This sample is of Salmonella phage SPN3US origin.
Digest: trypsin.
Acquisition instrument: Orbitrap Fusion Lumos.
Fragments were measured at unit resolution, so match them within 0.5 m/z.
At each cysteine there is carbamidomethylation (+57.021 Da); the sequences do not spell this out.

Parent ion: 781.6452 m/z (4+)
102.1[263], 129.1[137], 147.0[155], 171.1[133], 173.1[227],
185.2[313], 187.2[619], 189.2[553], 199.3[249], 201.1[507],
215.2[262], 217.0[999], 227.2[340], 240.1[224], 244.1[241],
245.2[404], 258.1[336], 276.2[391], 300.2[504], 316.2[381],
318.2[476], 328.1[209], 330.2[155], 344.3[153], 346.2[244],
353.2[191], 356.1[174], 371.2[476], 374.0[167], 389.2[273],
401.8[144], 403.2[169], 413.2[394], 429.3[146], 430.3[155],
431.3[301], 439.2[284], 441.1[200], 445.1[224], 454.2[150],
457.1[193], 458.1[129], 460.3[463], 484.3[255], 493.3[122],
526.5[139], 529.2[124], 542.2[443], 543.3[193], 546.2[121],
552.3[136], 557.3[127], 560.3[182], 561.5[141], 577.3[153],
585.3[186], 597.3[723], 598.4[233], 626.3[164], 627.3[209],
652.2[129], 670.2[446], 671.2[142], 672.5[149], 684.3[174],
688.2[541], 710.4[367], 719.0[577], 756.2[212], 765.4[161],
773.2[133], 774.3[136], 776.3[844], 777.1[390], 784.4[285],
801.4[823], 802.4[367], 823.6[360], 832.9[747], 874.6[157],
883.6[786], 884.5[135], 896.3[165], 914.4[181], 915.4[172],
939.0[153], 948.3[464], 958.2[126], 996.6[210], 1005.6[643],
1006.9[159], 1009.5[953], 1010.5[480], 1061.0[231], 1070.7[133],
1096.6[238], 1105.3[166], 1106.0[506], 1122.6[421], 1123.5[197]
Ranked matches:
1) SETIEQLIAEDETLDANELGEILHAIEK (almost certain)
Modified residues: none; Theoretical neutral mass: 3122.5507 Da; Precursor error: +0.3 ppm; Explained intensity: 49%; Measured neutral mass: 3122.552 Da
Matched peaks: {"b2": 217.0, "y9": 1009.5, "y14²⁺": 776.3, "b7": 801.4, "y16²⁺": 883.6, "y15²⁺": 832.9, "y5": 597.3, "y18²⁺": 1005.6, "y13²⁺": 719.0, "b6": 688.2, "y20²⁺": 1106.0, "y9 isotope": 1010.5, "b3": 318.2, "y17²⁺": 948.3, "y4": 460.3, "b6-H2O": 670.2, "b5-H2O": 542.2, "y10": 1122.6, "y2": 276.2, "b7 isotope": 802.4, "y6": 710.4, "y7": 823.6, "y3": 389.2, "b10-H2O or y20-H2O²⁺": 1096.6, "y5 isotope": 598.4, "y10 isotope": 1123.5, "b5-H2O isotope": 543.3, "b5": 560.3, "b8": 914.4, "y1": 147.0, "y1-H2O": 129.1}